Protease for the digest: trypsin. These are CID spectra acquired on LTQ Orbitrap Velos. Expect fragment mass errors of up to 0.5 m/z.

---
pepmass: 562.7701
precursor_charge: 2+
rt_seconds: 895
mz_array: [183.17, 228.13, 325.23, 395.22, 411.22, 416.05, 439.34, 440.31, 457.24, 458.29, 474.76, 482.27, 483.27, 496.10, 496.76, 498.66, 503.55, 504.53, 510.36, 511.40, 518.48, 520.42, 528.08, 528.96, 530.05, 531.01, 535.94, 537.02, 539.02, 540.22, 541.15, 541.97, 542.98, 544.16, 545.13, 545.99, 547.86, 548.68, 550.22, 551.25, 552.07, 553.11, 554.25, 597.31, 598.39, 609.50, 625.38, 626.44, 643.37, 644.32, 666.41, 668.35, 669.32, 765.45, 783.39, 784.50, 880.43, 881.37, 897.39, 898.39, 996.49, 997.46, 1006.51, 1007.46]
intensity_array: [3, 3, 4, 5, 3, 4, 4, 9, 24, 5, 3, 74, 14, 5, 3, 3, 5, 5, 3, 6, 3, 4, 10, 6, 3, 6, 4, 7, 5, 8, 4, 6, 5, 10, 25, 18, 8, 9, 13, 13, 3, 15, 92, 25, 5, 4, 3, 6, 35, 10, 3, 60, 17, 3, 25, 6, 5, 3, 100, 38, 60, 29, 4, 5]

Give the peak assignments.
395.22 (y(3)) | 482.27 (y(4)) | 597.31 (y(5)) | 668.35 (y(6)) | 783.39 (y(7)) | 897.39 (y(8)) | 996.49 (y(9)) | 228.13 (b(2)) | 457.24 (b(4)) | 643.37 (b(6)) | 765.45 (y(7)-H2O) | 880.43 (y(8)-NH3) | 325.23 (b(3)-NH3) | 439.34 (b(4)-H2O) | 510.36 (b(5)-H2O) | 625.38 (b(6)-H2O) | 440.31 (b(4)-NH3 or y(8)-H2O^2) | 458.29 (b(4)+i) | 483.27 (y(4)+i) | 598.39 (y(5)+i) | 644.32 (b(6)+i) | 669.32 (y(6)+i) | 784.50 (y(7)+i) | 881.37 (y(8)-NH3+i) | 898.39 (y(8)+i) | 997.46 (y(9)+i)

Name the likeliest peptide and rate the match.
1. KVNDADSYGR, 0.99

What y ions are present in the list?
y3, y4, y5, y6, y7, y8 and y9.